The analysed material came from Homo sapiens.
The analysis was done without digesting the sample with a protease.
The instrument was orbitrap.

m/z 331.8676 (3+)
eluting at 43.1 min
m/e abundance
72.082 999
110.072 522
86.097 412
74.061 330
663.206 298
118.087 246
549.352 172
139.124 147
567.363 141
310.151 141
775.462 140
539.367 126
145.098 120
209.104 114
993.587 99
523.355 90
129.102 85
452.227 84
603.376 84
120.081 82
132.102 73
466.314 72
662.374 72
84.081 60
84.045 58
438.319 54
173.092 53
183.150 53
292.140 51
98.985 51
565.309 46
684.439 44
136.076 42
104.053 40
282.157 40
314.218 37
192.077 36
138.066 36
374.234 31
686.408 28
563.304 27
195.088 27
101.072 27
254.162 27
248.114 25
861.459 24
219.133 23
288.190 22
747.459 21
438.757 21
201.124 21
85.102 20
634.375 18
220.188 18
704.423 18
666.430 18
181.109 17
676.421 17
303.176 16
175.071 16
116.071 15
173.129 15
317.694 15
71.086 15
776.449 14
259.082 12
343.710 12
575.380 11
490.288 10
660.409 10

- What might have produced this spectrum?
  TAHPRVLTV - 99%

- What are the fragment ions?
  118.087 → y1
219.133 → y2
684.439 → y6
173.092 → b2
310.151 → b3
563.304 → b5
282.157 → b5++
662.374 → b6
775.462 → b7
438.757 → b8++
201.124 → y2-H2O
666.430 → y6-H2O
292.140 → b3-H2O
74.061 → a1
145.098 → a2
634.375 → a6
747.459 → a7
993.587 → precursor
181.109 → internal AH-CO
209.104 → internal AH
254.162 → internal PR
466.314 → internal PRVL
490.288 → internal HPRV
567.363 → internal PRVLT
72.082 → imm. V
86.097 → imm. L/I
110.072 → imm. H

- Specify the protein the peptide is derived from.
  TATA box-binding protein-associated factor RNA polymerase I subunit C (TAF1C, Q15572), residues 394 to 402.

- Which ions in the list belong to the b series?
  b2, b3, b5, b6, b7 and b8.

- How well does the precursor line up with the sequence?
  theoretical_mz=331.8662; error=+4.3 ppm.